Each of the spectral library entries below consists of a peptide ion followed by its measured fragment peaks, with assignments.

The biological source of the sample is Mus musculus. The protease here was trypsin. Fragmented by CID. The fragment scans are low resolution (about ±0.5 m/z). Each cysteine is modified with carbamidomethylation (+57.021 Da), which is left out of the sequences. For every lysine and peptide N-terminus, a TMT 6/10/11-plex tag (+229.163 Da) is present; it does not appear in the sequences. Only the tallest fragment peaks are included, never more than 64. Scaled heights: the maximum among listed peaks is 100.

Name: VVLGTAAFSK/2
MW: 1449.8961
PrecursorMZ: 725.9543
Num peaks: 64
230.14 15
301.18 4 a1
329.20 15 b1
376.24 19 y1
377.19 4 y1 isotope
428.21 25 b2
463.21 11 y2
489.19 8
505.21 9
506.16 6
541.27 22 b3
598.13 7 b4
604.12 7
610.12 11 y3
625.89 4
627.12 14
656.01 6
678.34 4
681.22 15 y4
683.11 4
685.68 4
690.18 37
691.48 5
693.73 4
694.82 11
698.80 14
699.56 54 b5
701.60 5
703.07 8
704.47 92
707.78 9
708.53 6
710.07 5
712.87 4
713.80 6
715.13 7
717.17 100 parent-H2O^2
742.07 4
745.78 4
752.17 9 y5
757.18 12
758.02 6
761.71 4
763.03 5
765.29 7
766.10 20
770.10 11
792.16 5
804.19 10
804.95 5
806.62 8
841.13 5
842.09 24
853.27 8 y6
910.40 36 y7
957.81 5
988.28 8
1023.41 27 y8
1075.46 5 b9
1122.60 27 y9
1221.50 5
1293.33 5
1295.45 7
1296.64 7
P(correct): 0.99

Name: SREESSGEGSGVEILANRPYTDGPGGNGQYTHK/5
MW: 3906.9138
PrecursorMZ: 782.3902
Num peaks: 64
230.15 18
329.23 11
376.20 49 y1
444.12 84
445.13 15
505.22 19
513.17 16 y2
557.40 33
576.18 21
588.02 24
614.19 12 y3
644.12 20
645.00 10
663.97 11
672.85 51 y11^2
685.03 18
696.45 24 b12^2
697.05 16
697.84 10
704.10 33
705.10 12
747.14 12
751.30 9
758.88 11
760.56 23
761.16 13 b13^2
769.98 11
773.46 100
774.92 11
775.76 13
777.62 10
816.92 10
817.57 17 b14^2
824.54 12
833.12 11
839.62 12
855.24 49
856.03 35
860.20 25
874.47 14
876.98 8
920.23 18
921.02 10
926.00 10 b25^3
982.46 9
983.09 9 y26^3 or b27^3
988.25 15
989.27 9
1007.40 37
1008.53 10
1044.29 16
1059.60 25 y7-NH3
1120.35 69
1121.36 29
1188.27 32
1189.17 18
1235.36 30 b10
1236.48 11 b10 isotope
1282.65 9 b22^2
1405.51 10
1406.37 24
1407.39 25
1408.46 20
1409.42 21 y25^2
P(correct): 0.99